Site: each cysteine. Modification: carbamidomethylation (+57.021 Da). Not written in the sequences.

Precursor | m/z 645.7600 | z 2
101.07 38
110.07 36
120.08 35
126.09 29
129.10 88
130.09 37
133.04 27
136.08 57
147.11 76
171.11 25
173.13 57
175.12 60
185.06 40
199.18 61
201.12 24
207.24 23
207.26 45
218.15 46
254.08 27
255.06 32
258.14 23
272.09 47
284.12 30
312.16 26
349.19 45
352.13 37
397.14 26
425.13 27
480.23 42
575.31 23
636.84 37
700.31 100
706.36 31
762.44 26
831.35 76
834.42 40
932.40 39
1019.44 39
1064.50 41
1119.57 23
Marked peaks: 147.11 y1 +K, 218.15 y2 +A, 349.19 y3 +M, 480.23 y4 +M, 700.31 y6 +GY, 831.35 y7 +M, 932.40 y8 +T, 1019.44 y9 +S, 272.09 b2 +[Acetyl]-DN, 129.10 y1-H2O, 130.09 y1-NH3, 201.12 y2-NH3, 254.08 b2-H2O, 255.06 b2-NH3, 352.13 internal MGY, 136.08 Imm-Y
Leading candidate: [Acetyl]-DNSTMGYMMAK (high)
Modifications: acetylation on the N-terminus
Calculated monoisotopic mass: 1289.5090 Da
Precursor mass error: -2.8 ppm
Intensity explained: 49%
Bonds covered: 8 of 10
Observed mass: 1289.505 Da
Order taken from the database: D1-N2, G6-Y7

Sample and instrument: Material from Homo sapiens was analysed. Experimental condition: strain: OVISE; material: cultured cells; genotype: ARID1A mutant with tet-inducible wild-type ARID1A; treatment: doxycycline (ARID1A induction); dose: 1 µg/ml; time: 96 h; medium: RPMI 1640 with 10% fetal calf serum. Digest: trypsin. The peptide ions were fragmented by HCD.